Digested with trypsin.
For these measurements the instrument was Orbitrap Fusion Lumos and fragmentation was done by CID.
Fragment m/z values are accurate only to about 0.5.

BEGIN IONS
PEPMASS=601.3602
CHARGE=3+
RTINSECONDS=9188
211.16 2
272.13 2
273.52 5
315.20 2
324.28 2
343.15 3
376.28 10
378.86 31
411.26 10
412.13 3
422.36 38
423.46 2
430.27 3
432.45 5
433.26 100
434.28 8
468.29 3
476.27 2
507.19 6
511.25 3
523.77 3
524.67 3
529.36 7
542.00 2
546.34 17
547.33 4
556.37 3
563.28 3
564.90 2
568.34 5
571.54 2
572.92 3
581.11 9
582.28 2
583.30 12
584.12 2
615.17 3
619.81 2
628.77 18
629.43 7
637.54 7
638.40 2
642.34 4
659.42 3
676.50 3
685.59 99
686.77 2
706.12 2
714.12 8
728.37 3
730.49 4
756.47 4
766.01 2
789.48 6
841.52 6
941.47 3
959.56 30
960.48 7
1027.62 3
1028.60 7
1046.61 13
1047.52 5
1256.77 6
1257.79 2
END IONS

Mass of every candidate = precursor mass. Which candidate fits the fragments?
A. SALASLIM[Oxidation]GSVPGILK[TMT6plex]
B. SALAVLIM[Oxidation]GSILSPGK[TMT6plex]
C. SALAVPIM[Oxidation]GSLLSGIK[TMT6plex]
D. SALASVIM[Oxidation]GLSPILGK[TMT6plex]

D fits best.

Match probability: 0.99
Peak annotations: 376.28: y1+, 433.26: y2+, 546.34: y3+, 659.42: y4+, 756.47: y5+, 378.86: y5++, 422.36: y6++, 581.11: y9++, 637.54: y10++, 730.49: y12++, 766.01: y13++, 272.13: b3+, 343.15: b4+, 430.27: b5+, 642.34: b7+, 789.48: b8+, 959.56: b10+, 1046.61: b11+, 523.77: b11++, 1256.77: b13+, 685.59: b14++, 714.12: b15++, 511.25: b6-H2O+, 1028.60: b11-H2O+, 676.50: b14-H2O++, 315.20: a4+, 628.77: b13++ or y10-H2O++, 434.28: y2+ 13C, 547.33: y3+ 13C, 960.48: b10+ 13C, 1047.52: b11+ 13C, 1257.79: b13+ 13C